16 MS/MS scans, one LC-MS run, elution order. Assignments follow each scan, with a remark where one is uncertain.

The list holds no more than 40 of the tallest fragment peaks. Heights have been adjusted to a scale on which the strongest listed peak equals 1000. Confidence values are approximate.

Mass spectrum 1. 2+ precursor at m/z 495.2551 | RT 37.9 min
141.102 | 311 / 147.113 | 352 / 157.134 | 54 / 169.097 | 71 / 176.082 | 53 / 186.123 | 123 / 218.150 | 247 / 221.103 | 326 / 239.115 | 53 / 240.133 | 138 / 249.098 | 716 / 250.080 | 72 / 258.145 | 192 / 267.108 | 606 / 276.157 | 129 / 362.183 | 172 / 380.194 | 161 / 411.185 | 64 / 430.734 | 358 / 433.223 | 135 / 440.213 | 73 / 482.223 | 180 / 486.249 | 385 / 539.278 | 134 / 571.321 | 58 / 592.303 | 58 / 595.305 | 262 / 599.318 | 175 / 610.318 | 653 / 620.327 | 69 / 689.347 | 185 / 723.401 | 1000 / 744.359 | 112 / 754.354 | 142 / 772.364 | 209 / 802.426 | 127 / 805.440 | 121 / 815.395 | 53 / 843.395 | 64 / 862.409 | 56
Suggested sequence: EHIAVAEAK, carrying a sodium ion in place of a proton (+21.982 Da) at an undetermined site [very likely]
Source protein: Small ribosomal subunit protein uS2 (rpsB, Q6MGY6)
Protein positions: 169-177
Peak labels:
y7: 723.401
b2-H2O: 249.098
y6: 610.318
b2: 267.108
parent-H2O++: 486.249
y8++: 430.734
y1: 147.113
y2: 218.150
b7: 772.364
b3-H2O: 362.183
b3: 380.194
b7-H2O: 754.354
b4-H2O: 433.223
y5: 539.278
y4: 440.213
b8: 843.395
y6-H2O: 592.303
a2: 239.115

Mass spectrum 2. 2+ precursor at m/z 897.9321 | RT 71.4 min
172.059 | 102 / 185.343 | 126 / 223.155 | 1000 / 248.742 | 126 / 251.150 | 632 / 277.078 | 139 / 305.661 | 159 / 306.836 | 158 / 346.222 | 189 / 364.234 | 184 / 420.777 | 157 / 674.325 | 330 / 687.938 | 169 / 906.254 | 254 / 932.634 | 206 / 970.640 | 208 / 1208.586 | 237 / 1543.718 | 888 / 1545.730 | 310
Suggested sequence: HILENQAAQDEWSPR as its M+1 isotope [toss-up]
Peak labels:
a2: 223.155
y13: 1543.718
b2: 251.150
y5: 674.325
b3-H2O: 346.222
b3: 364.234

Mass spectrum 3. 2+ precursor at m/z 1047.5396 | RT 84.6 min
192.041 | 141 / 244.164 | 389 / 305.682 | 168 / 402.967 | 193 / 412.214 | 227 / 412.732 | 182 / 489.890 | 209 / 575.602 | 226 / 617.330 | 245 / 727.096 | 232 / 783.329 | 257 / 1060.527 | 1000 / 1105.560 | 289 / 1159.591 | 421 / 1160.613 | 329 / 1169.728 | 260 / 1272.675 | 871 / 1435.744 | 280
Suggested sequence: TTASGLQYIVEK(+57.02)EGTGASPK [long shot]
Peak labels:
y10: 1060.527
y12: 1272.675
y11: 1159.591
y2: 244.164
y13: 1435.744
y7: 617.330

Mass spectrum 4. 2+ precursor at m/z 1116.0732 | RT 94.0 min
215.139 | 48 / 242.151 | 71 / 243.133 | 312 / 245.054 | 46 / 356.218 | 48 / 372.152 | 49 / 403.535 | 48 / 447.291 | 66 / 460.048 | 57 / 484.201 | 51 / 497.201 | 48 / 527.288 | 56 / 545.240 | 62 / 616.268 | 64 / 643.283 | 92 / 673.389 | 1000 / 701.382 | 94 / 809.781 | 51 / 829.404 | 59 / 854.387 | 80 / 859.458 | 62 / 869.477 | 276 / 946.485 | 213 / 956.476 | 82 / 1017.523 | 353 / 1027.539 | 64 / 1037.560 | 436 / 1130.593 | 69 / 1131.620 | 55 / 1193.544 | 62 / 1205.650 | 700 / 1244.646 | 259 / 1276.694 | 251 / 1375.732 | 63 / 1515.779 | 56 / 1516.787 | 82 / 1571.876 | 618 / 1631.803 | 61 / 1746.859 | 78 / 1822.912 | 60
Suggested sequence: IEIQDDGTINIASADPEATKK as its M+2 isotope [near certain]
PTMs: none
Theoretical neutral mass: 2228.1172 Da
Explained intensity: 43%
Source protein: Polyribonucleotide nucleotidyltransferase (pnp, Q6MMS2)
Protein positions: 590-610
Peak labels:
y6: 673.389
y10: 1017.523
b2: 243.133
y12: 1244.646
y9: 946.485
y15 iso1: 1516.787
b8-H2O: 854.387
int IQ: 242.151
y11: 1130.593
y4: 447.291
y8: 859.458
y15: 1515.779
a2: 215.139
b3: 356.218

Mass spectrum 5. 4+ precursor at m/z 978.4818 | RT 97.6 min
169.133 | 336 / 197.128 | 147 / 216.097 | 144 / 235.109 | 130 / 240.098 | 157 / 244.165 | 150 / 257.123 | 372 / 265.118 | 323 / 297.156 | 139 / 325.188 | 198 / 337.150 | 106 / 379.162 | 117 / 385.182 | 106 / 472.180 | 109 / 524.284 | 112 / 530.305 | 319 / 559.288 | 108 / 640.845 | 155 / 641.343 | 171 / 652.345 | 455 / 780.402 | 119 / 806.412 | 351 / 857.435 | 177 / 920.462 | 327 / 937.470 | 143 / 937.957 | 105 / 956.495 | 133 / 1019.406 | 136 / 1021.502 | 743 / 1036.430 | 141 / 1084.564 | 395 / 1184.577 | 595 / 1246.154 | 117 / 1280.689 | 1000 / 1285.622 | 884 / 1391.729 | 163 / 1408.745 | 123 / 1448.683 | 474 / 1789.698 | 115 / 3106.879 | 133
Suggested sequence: FNQM(+15.99)NEQQQQQPQAVQQPVYAQPVQVQQVEEPK as its M+1 isotope [toss-up]
Peak labels:
y11: 1280.689
int PQAVQQ: 652.345
y9: 1084.564
int QPV: 325.188
y7: 857.435
y11++ iso1: 641.343
y12-NH3: 1391.729
y11++: 640.845
y2: 244.165
b8: 1036.430
int PQA: 297.156
b8-NH3: 1019.406
y8: 956.495
y12: 1408.745
int PQAVQ: 524.284
int PVYAQ: 559.288
int QQQ: 385.182

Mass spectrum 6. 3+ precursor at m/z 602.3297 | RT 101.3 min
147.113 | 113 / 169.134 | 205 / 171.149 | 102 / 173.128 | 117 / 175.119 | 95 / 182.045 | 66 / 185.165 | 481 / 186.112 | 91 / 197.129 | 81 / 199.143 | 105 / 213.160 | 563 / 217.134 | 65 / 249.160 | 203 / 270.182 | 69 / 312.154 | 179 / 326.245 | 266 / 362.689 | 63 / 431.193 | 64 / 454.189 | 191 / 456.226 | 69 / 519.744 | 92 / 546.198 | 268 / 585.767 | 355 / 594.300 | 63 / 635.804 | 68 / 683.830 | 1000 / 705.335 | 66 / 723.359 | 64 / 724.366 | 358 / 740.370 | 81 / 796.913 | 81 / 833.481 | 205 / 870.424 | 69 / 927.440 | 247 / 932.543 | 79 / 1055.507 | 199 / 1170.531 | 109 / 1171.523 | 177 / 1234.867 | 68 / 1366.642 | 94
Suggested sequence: LVILPVDQGFEH(+57.02)GPAR [likely]
Peak labels:
y12++: 683.830
b2: 213.160
a2: 185.165
y10++: 585.767
b3: 326.245
y8: 927.440
int PV-CO: 169.134
y9: 1055.507
int PVD: 312.154
y10: 1170.531
y1: 175.119
y12: 1366.642
y9-NH3++: 519.744
y14++: 796.913
int PV: 197.129
y13++: 740.370
y7: 870.424
y6-H2O: 705.335
y6: 723.359

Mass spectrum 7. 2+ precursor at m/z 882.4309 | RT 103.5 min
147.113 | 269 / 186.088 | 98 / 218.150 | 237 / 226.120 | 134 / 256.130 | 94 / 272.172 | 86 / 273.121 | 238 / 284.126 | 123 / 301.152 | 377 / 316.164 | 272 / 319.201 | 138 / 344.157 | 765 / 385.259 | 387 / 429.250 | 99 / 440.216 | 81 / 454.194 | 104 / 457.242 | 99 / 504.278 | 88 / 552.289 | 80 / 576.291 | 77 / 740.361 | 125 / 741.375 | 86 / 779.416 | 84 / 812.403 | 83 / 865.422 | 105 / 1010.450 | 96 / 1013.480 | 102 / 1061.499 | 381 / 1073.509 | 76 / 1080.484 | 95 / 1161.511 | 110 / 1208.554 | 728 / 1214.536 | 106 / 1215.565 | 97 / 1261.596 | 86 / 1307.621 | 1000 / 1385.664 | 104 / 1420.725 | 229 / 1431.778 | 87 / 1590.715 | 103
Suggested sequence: GTNAIVFSYGEVNATAK, carrying a sodium ion in place of a proton (+21.982 Da) at an undetermined site [very likely]
Source protein: Large ribosomal subunit protein uL10 (rplJ, Q6MJ05)
Protein positions: 85-101
Peak labels:
y12: 1307.621
b4: 344.157
y11: 1208.554
y10: 1061.499
a4: 316.164
y1: 147.113
b3: 273.121
y2: 218.150
y13: 1420.725
y3: 319.201
b11: 1161.511
b5: 457.242
int NA: 186.088
y5: 504.278
b5-NH3: 440.216

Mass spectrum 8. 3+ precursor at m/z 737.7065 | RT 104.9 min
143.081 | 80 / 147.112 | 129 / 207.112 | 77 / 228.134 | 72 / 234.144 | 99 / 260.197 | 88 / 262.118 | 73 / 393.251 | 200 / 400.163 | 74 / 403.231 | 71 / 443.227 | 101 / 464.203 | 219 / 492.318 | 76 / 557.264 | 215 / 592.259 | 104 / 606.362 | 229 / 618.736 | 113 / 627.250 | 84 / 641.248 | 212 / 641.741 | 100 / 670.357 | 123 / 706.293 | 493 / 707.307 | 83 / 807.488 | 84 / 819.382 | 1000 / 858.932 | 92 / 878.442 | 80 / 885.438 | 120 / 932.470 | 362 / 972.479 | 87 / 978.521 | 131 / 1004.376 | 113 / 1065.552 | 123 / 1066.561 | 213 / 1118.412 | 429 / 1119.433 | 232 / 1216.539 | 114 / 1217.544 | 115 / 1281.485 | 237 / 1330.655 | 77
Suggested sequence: AANK(+58.01)NIQSFNSGDTVNVFVK [likely]
Peak labels:
y5: 606.362
b5: 557.264
y3: 393.251
y9: 978.521
y1: 147.112
y10: 1065.552
b8: 885.438
b4: 443.227
b2: 143.081
y4: 492.318

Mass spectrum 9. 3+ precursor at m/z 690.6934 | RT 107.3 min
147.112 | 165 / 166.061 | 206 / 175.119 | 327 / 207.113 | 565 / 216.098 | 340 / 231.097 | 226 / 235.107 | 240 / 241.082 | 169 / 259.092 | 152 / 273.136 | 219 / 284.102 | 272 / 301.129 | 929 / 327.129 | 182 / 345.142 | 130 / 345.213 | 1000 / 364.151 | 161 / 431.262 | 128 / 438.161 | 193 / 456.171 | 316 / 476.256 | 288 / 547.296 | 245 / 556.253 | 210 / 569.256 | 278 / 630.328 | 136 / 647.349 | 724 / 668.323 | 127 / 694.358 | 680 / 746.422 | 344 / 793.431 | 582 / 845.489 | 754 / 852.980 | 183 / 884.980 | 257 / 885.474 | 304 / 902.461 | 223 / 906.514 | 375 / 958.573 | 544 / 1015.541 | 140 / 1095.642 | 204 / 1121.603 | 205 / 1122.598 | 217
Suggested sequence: YHTTM(+15.99)GPGLHIVVPFIDR as its M+1 isotope [very likely]
PTMs: oxidation on M5
Theoretical neutral mass: 2068.0564 Da
Explained intensity: 41%
Source protein: Putative membrane protein with protease subunit (Bd2675, Q6MJU3)
Protein positions: 42-59
Peak labels:
b2: 301.129
y7: 845.489
y5: 647.349
y8: 958.573
y6: 746.422
y1: 175.119
y16++ iso1: 885.474
y16++: 884.980
a2: 273.136
b10++: 556.253
y9: 1095.642
y16-CH4SO++: 852.980
y5-NH3: 630.328
b6-H2O++: 345.142

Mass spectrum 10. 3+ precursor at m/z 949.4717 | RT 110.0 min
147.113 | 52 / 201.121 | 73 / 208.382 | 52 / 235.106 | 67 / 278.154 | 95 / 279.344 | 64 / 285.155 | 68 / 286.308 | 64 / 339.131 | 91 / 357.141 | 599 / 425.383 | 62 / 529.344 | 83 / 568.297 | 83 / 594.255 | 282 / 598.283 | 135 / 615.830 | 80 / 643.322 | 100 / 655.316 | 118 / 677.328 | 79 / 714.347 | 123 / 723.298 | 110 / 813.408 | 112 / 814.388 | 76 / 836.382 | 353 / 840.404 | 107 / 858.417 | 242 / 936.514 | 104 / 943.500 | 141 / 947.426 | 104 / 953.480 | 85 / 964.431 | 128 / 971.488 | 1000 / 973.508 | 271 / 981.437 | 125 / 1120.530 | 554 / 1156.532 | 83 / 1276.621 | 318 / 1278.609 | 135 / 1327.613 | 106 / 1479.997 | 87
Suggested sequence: SFVATHASGIPGSDIQGVGVQLESNDMK as its M+2 isotope [near certain]
PTMs: none
Theoretical neutral mass: 2843.3760 Da
Explained intensity: 76%
Source protein: diguanylate cyclase (B9G79_03750, A0A1Z3N5Q5)
Protein positions: 214-241
Peak labels:
b10: 971.488
int PGSD: 357.141
y10: 1120.530
y7: 836.382
y12: 1276.621
y5: 594.255
b9: 858.417
a10: 943.500
int PGSDIQ: 598.283
y8: 964.431
b7: 714.347
b14-H2O++: 655.316
b17++: 813.408
y6: 723.298
b9-H2O: 840.404
b14: 1327.613
y8-NH3: 947.426
b6: 643.322
y2: 278.154
b10-H2O: 953.480
int QGV: 285.155
b2: 235.106
y1: 147.113

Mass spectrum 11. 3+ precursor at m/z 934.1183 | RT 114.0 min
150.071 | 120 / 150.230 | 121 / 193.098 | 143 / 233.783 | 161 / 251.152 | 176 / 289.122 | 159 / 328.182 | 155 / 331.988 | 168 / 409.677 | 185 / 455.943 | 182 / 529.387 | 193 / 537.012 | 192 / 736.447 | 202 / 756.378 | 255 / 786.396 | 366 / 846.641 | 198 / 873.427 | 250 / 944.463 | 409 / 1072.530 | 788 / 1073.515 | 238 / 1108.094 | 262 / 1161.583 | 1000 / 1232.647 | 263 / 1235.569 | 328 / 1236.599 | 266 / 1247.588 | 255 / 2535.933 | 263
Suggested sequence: LHVVEQGN(+0.98)TTVQADAYGAASPYFFGR as its M+1 isotope [toss-up]; or LHVVEQ(+0.98)GNTTVQADAYGAASPYFFGR as its M+1 isotope [long shot]; or LHVVEQGNTTVQ(+0.98)ADAYGAASPYFFGR as its M+1 isotope [long shot]
Peak labels (top candidate):
b11-H2O: 1161.583
y10: 1072.530
y8: 944.463
y6: 786.396
y11: 1235.569
y7: 873.427
b2: 251.152

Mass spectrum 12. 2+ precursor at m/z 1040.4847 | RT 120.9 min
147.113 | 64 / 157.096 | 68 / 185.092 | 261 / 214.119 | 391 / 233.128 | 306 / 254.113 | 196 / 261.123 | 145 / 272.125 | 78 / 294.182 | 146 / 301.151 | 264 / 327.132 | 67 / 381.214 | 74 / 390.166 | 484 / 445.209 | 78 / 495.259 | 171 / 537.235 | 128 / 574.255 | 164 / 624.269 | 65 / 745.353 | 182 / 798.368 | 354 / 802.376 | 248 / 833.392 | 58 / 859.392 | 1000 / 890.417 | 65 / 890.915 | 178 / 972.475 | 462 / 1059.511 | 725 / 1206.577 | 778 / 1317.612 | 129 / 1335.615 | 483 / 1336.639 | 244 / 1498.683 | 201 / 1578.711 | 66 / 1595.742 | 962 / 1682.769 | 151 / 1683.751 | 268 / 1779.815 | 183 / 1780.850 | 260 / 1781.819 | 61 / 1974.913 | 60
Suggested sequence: VNSPSPYEFSLGGSYNSFK [near certain]
PTMs: none
Theoretical neutral mass: 2078.9585 Da
Explained intensity: 88%
Source protein: Uncharacterized protein (Bd1104, Q6MNX3)
Protein positions: 101-119
Peak labels:
y8: 859.392
y14: 1595.742
y11: 1206.577
y10: 1059.511
int PYE: 390.166
b13: 1335.615
y9: 972.475
b2: 214.119
y14++: 798.368
int PY-CO: 233.128
b3: 301.151
int SP: 185.092
y7: 802.376
y13: 1498.683
int SPS-H2O: 254.113
y16: 1779.815
b7: 745.353
y4: 495.259
int PSPYE: 574.255
y15: 1682.769
y2: 294.182
int PY: 261.123
b13-H2O: 1317.612
int PYEF: 537.235
int SPS: 272.125
int PSPY: 445.209
y3: 381.214
int SP-CO: 157.096
y14-NH3: 1578.711
y16++: 890.417
int PYEFS: 624.269
y1: 147.113

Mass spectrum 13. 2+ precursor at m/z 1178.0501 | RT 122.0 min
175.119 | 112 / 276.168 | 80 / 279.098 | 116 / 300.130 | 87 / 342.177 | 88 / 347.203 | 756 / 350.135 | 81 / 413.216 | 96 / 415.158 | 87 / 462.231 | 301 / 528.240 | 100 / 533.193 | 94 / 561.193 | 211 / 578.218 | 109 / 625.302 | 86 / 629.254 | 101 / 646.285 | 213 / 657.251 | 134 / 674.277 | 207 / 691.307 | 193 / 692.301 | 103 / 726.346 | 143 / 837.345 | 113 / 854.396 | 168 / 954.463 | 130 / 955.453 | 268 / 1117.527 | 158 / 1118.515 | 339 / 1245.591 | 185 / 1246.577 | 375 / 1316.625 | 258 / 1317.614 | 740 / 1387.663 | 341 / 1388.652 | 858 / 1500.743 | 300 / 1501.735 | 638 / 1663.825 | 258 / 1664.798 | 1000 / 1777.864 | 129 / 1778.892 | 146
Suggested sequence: YDANNIYLAAQYTQTYN(+0.98)ATR [near certain]
PTMs: deamidation on N17
Theoretical neutral mass: 2354.0815 Da
Explained intensity: 75%
Source protein: Outer membrane porin C (ompC, Q8XE41)
Protein positions: 244-263
Peak labels:
y14: 1664.798
y12: 1388.652
y3: 347.203
y11: 1317.614
y13: 1501.735
y10: 1246.577
y9: 1118.515
y4: 462.231
y8: 955.453
b5-NH3: 561.193
b6-NH3: 674.277
b6: 691.307
y7: 854.396
y6: 726.346
y15: 1777.864
b2: 279.098
b7-NH3: 837.345
y1: 175.119
b5: 578.218
int ANNI: 413.216
int NNI: 342.177
int ANN: 300.130
int DANN: 415.158
y5: 625.302
b3: 350.135
y2: 276.168

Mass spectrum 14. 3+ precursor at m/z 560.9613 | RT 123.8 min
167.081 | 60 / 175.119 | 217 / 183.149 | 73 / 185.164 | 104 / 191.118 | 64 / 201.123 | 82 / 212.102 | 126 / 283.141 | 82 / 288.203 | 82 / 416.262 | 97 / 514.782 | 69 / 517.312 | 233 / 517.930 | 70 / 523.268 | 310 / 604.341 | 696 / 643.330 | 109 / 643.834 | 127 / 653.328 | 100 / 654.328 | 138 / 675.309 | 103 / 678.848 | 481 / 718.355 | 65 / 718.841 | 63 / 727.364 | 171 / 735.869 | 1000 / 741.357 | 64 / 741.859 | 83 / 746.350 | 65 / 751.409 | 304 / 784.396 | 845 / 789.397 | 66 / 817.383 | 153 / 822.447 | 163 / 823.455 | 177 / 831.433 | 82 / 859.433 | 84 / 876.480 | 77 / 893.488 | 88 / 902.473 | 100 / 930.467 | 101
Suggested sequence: LPNAQELAAFSTQLR with a sodium ion in place of a proton (+21.982 Da) (unlocalised) [very likely]
Source protein: Citrate synthase (B9G79_15575, A0A1Z3NBN3)
Protein positions: 61-75
Peak labels:
y13++: 735.869
y14++: 784.396
y5: 604.341
y12++: 678.848
y14+++: 523.268
y6: 751.409
y4: 517.312
y1: 175.119
y7: 822.447
y11++ iso1: 643.834
int PN: 212.102
y11++: 643.330
b6: 675.309
b9: 930.467
a9: 902.473
y3: 416.262
y8: 893.488
b8: 859.433
y2: 288.203
int PNA: 283.141
a8: 831.433
a2: 183.149

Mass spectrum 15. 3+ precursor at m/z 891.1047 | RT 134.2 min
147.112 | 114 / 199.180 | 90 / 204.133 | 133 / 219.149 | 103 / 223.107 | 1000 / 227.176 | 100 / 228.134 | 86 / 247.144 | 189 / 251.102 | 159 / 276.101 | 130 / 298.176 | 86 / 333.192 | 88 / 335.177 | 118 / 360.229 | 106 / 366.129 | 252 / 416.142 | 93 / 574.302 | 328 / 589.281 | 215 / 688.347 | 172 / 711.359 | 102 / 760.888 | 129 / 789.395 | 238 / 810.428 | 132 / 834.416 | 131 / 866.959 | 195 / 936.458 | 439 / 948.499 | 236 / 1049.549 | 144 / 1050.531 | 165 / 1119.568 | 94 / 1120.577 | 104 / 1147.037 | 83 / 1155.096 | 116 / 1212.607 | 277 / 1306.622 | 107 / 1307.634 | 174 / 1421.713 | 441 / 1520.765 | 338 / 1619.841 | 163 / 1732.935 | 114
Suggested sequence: SMGMGGTILTTVQGSEALFTNPAAMGK as its M+1 isotope [very likely]
PTMs: none
Theoretical neutral mass: 2669.2863 Da
Explained intensity: 26%
Source protein: PorV/PorQ family protein (Bd3141, Q6MIL4)
Protein positions: 31-57
Peak labels:
y9: 936.458
y6: 574.302
y8: 789.395
y7: 688.347
y10: 1049.549
y2: 204.133
b3: 276.101
y3: 335.177
y1: 147.112
y11: 1120.577

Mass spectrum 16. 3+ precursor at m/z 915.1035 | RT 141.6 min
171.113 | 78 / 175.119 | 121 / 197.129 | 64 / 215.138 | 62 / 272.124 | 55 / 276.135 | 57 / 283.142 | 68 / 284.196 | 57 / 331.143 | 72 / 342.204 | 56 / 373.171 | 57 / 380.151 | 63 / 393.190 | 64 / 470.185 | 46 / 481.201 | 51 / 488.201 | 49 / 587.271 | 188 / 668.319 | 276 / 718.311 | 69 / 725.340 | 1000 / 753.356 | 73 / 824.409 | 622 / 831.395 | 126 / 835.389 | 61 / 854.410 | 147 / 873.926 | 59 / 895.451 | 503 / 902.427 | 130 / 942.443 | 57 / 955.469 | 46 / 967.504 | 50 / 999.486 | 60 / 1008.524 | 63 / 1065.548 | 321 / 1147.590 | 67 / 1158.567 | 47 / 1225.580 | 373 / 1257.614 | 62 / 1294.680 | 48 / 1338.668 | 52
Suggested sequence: DGVTDVMLAGGAESTIC(+57.02)GLAVGGFASMR as its M+1 isotope [near certain]
PTMs: carbamidomethylation on C17
Theoretical neutral mass: 2741.2823 Da
Explained intensity: 82%
Source protein: 3-oxoacyl-[acyl-carrier-protein] synthase 2 (B9G79_09055, A0A1Z3N8A4)
Protein positions: 189-216
Peak labels:
y7: 725.340
y8: 824.409
y9: 895.451
y12: 1225.580
y11: 1065.548
y6: 668.319
b6: 587.271
b9: 902.427
b8: 831.395
y1: 175.119
int GL: 171.113
int IC(+57.02)G: 331.143
b7: 718.311
int TI-H2O: 197.129
y3: 393.190
y10: 1008.524
int TI: 215.138
int GFA: 276.135
b4: 373.171
int LAV: 284.196
b3: 272.124
y13: 1338.668
b5: 488.201
b5-H2O: 470.185

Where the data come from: Proteolysis was carried out with trypsin. Precursor fragmentation: HCD.